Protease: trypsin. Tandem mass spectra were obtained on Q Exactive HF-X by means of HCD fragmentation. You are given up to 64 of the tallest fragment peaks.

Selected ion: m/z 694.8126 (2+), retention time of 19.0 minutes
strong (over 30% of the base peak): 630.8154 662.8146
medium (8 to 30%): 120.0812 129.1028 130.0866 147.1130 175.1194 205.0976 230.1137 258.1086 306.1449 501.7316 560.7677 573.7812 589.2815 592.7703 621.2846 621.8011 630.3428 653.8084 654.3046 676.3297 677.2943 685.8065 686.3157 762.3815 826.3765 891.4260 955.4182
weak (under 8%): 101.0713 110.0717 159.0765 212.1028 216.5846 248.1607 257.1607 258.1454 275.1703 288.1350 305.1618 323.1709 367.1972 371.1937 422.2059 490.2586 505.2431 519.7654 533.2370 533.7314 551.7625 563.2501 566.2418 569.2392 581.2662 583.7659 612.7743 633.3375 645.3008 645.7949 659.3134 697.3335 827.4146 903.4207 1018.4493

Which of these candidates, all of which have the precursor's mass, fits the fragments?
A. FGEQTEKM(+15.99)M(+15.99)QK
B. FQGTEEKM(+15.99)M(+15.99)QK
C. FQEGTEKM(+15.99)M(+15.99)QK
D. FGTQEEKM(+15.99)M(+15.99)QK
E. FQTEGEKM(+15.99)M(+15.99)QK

Option D: FGTQEEKM(+15.99)M(+15.99)QK. b and y ion matches: 10 for A, 9 for B, 8 for C, 12 for D and 8 for E.

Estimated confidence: 0.99
Labelled peaks:
* 101.0713 = Q immonium
* 120.0812 = F immonium
* 129.1028 = y1-H2O+
* 130.0866 = y1-NH3+
* 147.1130 = y1+
* 205.0976 = b2+
* 257.1607 = y2-H2O+
* 258.1454 = y2-NH3+
* 275.1703 = y2+
* 288.1350 = b3-H2O+
* 306.1449 = b3+
* 422.2059 = y3+
* 505.2431 = y4-CH4SO+
* 533.2370 = y8-H2O++
* 533.7314 = y8-NH3++
* 560.7677 = y9-CH4SO++
* 563.2501 = b5+
* 569.2392 = y4+
* 583.7659 = y9-H2O++
* 589.2815 = y10-CH4SO++
* 592.7703 = y9++
* 612.7743 = y10-NH3++
* 621.2846 = y10++
* 633.3375 = y5-CH4SO+
* 662.8146 = prec-CH4SO++
* 685.8065 = prec-H2O++
* 697.3335 = y5+
* 762.3815 = y6-CH4SO+
* 826.3765 = y6+
* 891.4260 = y7-CH4SO+
* 903.4207 = b8-CH4SO+
* 955.4182 = y7+